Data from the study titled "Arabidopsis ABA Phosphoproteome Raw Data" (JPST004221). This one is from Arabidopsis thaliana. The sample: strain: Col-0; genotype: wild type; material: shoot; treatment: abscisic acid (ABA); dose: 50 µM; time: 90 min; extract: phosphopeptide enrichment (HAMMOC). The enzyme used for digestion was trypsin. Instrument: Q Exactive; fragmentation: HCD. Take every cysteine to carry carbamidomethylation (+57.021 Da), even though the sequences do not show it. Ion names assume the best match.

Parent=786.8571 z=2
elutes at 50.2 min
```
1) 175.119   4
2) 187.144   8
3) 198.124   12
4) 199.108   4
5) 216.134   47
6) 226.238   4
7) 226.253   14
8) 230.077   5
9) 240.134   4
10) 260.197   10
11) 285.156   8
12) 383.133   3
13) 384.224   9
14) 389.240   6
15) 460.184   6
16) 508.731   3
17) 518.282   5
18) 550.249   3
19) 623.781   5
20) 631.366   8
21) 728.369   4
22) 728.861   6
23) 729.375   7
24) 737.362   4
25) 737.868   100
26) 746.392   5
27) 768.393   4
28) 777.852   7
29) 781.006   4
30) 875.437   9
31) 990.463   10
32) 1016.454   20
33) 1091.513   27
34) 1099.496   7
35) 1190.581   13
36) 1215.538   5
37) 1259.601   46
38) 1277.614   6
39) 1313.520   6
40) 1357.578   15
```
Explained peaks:
* 198.12 = b2-H2O
* 199.11 = b2-NH3
* 216.13 = b2
* 260.20 = y2
* 285.16 = b3-H3PO4
* 383.13 = b3
* 384.22 = b4-H3PO4
* 389.24 = y3
* 518.28 = y4
* 631.37 = y5
* 737.87 = prec-H3PO4^2
* 746.39 = y6
* 777.85 = prec-H2O^2
* 875.44 = y7
* 990.46 = y8
* 1091.51 = y9
* 1190.58 = y10
* 1215.54 = b11-H3PO4
* 1259.60 = y11-H3PO4
* 1313.52 = b11
* 1357.58 = y11
Proposed peptide: SKS[+79.9663]VTDEDLEELK
Est. probability: 95%
Alternative assignments: S[+79.9663]KSVTDEDLEELK - 5%
PTMs: phosphorylation on S3
Chemical formula: C62H106N15O30P
Precursor mass error: +1.8 ppm
Backbone bonds with an ion: 10 of 12
Residues whose order the peaks leave open: S1-K2, L12-K13